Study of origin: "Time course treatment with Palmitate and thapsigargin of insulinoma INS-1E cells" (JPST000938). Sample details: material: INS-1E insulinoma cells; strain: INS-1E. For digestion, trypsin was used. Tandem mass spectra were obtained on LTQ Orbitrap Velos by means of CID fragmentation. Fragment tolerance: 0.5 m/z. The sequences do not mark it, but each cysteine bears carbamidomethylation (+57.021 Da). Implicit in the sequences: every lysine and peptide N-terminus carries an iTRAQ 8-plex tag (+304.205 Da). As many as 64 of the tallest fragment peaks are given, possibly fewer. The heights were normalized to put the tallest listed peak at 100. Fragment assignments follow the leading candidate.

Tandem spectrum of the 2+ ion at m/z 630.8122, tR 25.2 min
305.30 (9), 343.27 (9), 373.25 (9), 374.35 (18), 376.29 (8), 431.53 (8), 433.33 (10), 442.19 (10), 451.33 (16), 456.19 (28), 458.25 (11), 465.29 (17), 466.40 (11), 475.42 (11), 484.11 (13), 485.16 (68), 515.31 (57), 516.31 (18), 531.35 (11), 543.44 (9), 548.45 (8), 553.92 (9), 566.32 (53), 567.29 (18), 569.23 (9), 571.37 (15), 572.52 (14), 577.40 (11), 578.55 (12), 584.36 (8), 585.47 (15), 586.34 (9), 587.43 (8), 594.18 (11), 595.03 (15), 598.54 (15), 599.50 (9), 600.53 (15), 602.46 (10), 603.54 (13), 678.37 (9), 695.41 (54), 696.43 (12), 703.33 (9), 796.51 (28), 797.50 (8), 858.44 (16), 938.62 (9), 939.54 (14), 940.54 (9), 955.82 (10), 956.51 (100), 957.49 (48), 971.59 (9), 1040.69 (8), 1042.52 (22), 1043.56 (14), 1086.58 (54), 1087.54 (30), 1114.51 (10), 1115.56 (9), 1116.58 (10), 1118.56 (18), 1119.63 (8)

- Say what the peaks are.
  796.51 [y6+], 465.29 [b1+], 858.44 [b4+], 971.59 [b5+], 1086.58 [b6+], 566.32 [y4+ or b2+], 678.37 [y5-NH3+ or b3-NH3+], 695.41 [y5+ or b3+], 797.50 [y6+ isotope], 1087.54 [b6+ isotope]

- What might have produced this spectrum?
  CTEYLDR
Posterior probability: 0.98